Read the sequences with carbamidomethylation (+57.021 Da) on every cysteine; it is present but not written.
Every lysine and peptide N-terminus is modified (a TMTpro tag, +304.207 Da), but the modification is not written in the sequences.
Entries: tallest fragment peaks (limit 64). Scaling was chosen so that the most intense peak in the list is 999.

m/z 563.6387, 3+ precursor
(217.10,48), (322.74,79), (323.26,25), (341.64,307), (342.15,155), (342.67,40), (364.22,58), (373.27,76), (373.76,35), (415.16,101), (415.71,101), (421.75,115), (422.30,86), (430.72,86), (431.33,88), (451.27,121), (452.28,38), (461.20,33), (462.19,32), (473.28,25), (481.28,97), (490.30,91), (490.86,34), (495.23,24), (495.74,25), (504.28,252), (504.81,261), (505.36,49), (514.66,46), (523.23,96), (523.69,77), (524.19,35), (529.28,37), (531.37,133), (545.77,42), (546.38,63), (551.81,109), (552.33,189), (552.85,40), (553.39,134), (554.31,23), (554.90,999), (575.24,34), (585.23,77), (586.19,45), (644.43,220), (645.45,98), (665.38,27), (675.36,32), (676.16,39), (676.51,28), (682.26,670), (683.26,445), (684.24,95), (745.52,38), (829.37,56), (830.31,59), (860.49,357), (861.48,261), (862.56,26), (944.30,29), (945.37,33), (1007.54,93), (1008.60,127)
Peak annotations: y_4 = 585.23, y_5 +P = 682.26, y_5^2+ = 341.64, y_6 +F = 829.37, y_6^2+ = 415.16, y_7 +D = 944.30, y_8^2+ +T = 523.23, b_2 +LL = 531.37, b_3 +I = 644.43, b_4 +T = 745.52, b_5 +D = 860.49, b_5^2+ = 430.72, b_6 +F = 1007.54, b_6^2+ = 504.81, b_5-H2O^2+ = 421.75, b_6-H2O^2+ = 495.23, b_3 M+1 = 645.45
Assignment: LLITDFPSCYR
How sure: very strong
Close rivals: none found
Modifications: only the fixed ones; Explained intensity: 37%; Bonds covered: 6 of 10; Protein's organism: Streptomyces formicae; Observed mass: 1687.894 Da

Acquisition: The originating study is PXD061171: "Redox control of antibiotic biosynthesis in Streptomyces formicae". Sample from Streptomyces formicae. Sample details: material: whole-cell biomass; medium: SFM agar; time: 5 days growth. Peptides were generated by digestion with trypsin. For these measurements the instrument was Orbitrap Eclipse and fragmentation was done by CID. Fragment m/z values are accurate only to about 0.5.